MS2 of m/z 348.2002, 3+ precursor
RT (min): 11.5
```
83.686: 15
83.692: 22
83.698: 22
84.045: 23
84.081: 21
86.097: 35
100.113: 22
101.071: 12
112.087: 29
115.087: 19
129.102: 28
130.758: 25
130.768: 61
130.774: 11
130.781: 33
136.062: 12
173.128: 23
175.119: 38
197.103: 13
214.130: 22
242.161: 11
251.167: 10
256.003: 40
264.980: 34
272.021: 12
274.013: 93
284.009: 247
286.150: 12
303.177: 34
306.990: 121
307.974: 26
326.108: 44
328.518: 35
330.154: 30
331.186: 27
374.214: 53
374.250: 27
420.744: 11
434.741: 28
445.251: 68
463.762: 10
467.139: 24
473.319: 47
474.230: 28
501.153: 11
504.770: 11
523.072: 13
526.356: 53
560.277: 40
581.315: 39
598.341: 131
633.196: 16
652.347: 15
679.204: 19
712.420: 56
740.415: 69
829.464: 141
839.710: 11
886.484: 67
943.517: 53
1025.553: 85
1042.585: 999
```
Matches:
1. GRLRDAAQR	confident
Explained intensity: 55%
Cleavages seen: 6 of 8
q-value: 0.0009
Protein's organism: Homo sapiens
Neutral mass: 1041.579 Da
Order taken from the database: G1-R2, L3-R4
Peak identities: 84.045 = immonium Q-17, 86.097 = immonium L/I, 101.071 = immonium Q, 112.087 = immonium R-17, 175.119 = y1, 197.103 = b2-17, 214.130 = b2, 242.161 = b4^2, 286.150 = y2-17, 303.177 = y2, 374.214 = y3, 434.741 = b8^2, 445.251 = y4, 560.277 = y5, 581.315 = b5-17, 598.341 = b5, 652.347 = b6-17, 712.420 = a7, 740.415 = b7, 829.464 = y7, 1042.585 = parent

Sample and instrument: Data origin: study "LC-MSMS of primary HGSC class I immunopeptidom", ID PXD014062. The analysed material came from Homo sapiens. Recorded for this sample: material: ovarian tumor tissue; clinical group: high-grade serous ovarian carcinoma; extract: MHC class I immunoprecipitated peptides (W6/32). Note that the peptides were measured with no protease digestion. What were the spectra measured on? Q Exactive HF.